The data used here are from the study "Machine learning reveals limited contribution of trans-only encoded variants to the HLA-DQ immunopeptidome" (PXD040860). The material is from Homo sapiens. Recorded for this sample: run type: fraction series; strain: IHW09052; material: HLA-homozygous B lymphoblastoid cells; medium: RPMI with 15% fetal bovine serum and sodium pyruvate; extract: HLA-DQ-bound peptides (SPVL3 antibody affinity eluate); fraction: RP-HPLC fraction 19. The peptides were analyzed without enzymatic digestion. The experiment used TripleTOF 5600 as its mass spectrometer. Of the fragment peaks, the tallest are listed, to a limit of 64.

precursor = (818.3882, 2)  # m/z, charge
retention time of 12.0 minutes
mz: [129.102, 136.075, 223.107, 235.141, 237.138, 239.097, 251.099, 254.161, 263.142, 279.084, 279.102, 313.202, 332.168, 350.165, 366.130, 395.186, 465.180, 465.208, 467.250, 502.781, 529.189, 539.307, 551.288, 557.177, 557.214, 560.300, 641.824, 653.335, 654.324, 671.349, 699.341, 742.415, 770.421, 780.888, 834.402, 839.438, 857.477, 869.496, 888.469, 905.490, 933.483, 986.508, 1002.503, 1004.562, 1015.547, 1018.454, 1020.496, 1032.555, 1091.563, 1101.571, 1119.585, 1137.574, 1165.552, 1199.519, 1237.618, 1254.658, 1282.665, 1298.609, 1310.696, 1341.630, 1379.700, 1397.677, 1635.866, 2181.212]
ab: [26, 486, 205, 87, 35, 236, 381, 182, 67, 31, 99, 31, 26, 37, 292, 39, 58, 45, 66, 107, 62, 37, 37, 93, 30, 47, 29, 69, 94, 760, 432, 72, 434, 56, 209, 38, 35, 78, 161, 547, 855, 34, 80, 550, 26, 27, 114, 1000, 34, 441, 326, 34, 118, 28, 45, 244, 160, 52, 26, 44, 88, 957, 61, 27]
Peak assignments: 254.16 = b2 +RP, 671.35 = b6, 770.42 = b7 +V, 933.48 = b8 +Y, 467.25 = b8(2+), 1032.56 = b9 +V, 1119.59 = b10 +S, 560.30 = b10(2+), 1282.67 = b11 +Y, 641.82 = b11(2+), 1397.68 = b12 +D, 699.34 = b12(2+), 237.14 = b2-NH3, 653.34 = b6-H2O, 654.32 = b6-NH3, 1101.57 = b10-H2O, 551.29 = b10-H2O(2+), 905.49 = a8, 1004.56 = a9, 1254.66 = a11, 263.14 = int(VY), 366.13 = int(SYD), 136.08 = imm(Y)
Possible sequences: {"RPKSSDVYVSYDYG": "99%"}
Molecular formula: C73H106N18O25
Monoisotopic mass: 1634.7577 Da
Precursor error: +2.6 ppm
Matched intensity: 72%
Species: Homo sapiens